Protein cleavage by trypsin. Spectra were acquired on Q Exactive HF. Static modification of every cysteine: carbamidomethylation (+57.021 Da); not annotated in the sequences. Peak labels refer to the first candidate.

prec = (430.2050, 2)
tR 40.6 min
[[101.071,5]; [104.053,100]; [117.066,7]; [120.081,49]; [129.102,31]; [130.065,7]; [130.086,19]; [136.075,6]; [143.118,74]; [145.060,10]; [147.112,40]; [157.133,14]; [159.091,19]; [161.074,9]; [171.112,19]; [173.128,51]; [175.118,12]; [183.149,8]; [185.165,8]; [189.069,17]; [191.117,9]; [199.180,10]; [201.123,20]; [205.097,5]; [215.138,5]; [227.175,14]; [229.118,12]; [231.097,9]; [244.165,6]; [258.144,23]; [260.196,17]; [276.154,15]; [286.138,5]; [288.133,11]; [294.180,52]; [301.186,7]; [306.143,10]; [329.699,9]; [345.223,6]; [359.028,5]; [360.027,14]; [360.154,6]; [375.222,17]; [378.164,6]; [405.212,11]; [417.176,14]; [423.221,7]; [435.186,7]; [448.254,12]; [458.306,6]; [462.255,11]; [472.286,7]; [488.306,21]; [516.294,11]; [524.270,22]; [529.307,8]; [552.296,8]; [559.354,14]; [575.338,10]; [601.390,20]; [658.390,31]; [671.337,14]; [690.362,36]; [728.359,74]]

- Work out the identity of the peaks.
  y1 147.112, y2 294.180, y3 423.221, y4 524.270, y5 671.337, y6 728.359, b2 189.069, y1-H2O 129.102, y1-NH3 130.086, y3-H2O 405.212, a2 161.074, int. GFT-H2O 288.133, int. GFT 306.143, int. FTE-H2O 360.154, int. FTE 378.164, int. GFTE 435.186, M immonium 104.053, F immonium 120.081

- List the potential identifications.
  MGFTEFK
How sure: 0.99
Other candidates: none close

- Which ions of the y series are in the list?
  y1, y2, y3, y4, y5 and y6.